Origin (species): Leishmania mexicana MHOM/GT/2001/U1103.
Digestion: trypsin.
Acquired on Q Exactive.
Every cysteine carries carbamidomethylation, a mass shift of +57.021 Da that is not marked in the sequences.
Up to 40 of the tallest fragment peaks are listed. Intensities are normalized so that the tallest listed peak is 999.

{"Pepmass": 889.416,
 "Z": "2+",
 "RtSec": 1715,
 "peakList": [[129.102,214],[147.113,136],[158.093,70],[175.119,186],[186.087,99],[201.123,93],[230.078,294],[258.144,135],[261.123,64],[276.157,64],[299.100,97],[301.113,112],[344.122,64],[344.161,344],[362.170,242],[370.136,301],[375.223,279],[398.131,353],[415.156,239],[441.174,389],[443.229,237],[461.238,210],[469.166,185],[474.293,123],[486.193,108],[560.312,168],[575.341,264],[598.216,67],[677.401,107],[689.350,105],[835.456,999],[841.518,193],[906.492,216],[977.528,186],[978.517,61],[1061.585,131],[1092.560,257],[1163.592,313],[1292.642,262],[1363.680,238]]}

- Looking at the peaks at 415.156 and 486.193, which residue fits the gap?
  The residue mass of alanine (A) is 71.037, which matches the gap of 71.037.

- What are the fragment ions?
  147.113 [y1], 276.157 [y2], 375.223 [y3], 474.293 [y4], 575.341 [y5], 835.456 [y7], 906.492 [y8], 977.528 [y9], 1092.560 [y10], 1163.592 [y11], 1292.642 [y12], 1363.680 [y13], 230.078 [b3], 344.122 [b4], 415.156 [b5], 486.193 [b6], 129.102 [y1-H2O], 258.144 [y2-H2O], 398.131 [b5-NH3], 469.166 [b6-NH3], 598.216 [b7-NH3], 158.093 [internal NA-CO], 186.087 [internal NA], 201.123 [internal TV], 261.123 [internal PY], 301.113 [internal DNA], 344.161 [internal PYT-H2O], 362.170 [internal PYT], 461.238 [internal PYTV], 560.312 [internal PYTVV], 689.350 [internal PYTVVE]

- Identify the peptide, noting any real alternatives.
  GGDNAAEADAAPYTVVEK
Match confidence: near certain, 99%

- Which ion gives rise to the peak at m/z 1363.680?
  Identity of m/z 1363.680: y13 - the last 13 residues (AEADAAPYTVVEK), charge 1+.

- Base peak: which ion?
  That's y7 at m/z 835.456, in other words the last 7 residues (PYTVVEK), charge 1+.

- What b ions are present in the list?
  b3, b4, b5 and b6.